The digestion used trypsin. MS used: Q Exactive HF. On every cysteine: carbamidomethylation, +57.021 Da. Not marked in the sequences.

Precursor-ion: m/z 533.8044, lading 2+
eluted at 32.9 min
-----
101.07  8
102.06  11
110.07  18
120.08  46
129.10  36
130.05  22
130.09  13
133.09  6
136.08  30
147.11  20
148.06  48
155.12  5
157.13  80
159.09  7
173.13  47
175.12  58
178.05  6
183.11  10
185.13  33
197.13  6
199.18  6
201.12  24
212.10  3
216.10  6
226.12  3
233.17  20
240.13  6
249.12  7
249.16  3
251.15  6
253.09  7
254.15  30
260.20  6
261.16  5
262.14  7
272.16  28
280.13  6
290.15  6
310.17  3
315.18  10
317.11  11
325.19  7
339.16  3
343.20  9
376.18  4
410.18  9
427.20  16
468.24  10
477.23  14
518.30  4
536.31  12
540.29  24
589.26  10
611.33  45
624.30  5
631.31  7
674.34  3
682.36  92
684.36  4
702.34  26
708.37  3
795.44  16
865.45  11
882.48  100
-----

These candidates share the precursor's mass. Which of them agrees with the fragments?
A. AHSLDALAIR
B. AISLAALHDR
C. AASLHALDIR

B, peptide AISLAALHDR. b and y ions matched to peaks: 2 for A, 10 for B and 2 for C.

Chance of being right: 99%
Fragment annotation: 110.07 -> immonium H, 157.13 -> a2, 173.13 -> int IS-CO, 175.12 -> y1, 183.11 -> int IS-H2O, 185.13 -> b2, 201.12 -> int IS, 251.15 -> int LH, 253.09 -> int HD, 254.15 -> b3-H2O, 272.16 -> b3, 290.15 -> y2, 343.20 -> int SLAA, 410.18 -> y3-NH3, 427.20 -> y3, 540.29 -> y4, 611.33 -> y5, 682.36 -> y6, 795.44 -> y7, 865.45 -> y8-NH3, 882.48 -> y8